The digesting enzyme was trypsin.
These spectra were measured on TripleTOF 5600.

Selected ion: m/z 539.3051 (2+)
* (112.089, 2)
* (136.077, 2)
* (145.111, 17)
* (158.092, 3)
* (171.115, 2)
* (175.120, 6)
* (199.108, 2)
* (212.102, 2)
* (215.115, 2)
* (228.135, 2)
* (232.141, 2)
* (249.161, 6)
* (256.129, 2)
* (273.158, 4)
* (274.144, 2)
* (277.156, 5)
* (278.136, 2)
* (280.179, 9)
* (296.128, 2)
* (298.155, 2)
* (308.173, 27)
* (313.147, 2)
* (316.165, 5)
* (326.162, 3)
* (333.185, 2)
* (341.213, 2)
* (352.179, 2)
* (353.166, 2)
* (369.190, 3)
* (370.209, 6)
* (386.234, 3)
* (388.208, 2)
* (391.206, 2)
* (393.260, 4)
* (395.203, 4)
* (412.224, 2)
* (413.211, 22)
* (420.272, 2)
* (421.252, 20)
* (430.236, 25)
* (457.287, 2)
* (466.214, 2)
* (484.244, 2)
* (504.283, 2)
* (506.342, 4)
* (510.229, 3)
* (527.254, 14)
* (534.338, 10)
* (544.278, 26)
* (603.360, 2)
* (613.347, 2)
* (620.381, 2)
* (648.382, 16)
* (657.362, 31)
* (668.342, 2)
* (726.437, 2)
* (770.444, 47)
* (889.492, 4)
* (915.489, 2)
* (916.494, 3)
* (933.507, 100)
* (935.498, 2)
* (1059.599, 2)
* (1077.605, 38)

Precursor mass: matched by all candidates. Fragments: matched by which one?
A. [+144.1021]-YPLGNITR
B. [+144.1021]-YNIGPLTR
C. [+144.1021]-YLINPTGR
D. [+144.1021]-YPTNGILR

C, sequence [+144.1021]-YLINPTGR.

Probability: 99%
Matched peaks:
175.120	y1
232.141	y2
333.185	y3
430.236	y4
544.278	y5
657.362	y6
770.444	y7
308.173	b1
421.252	b2
534.338	b3
648.382	b4
158.092	y1-17
215.115	y2-17
316.165	y3-17
412.224	y4-18
413.211	y4-17
527.254	y5-17
280.179	a1
393.260	a2
506.342	a3
620.381	a4
1077.605	precursor
212.102	internal-NP
256.129	internal-PTG
313.147	internal-NPT
341.213	internal-LIN
136.077	immonium Y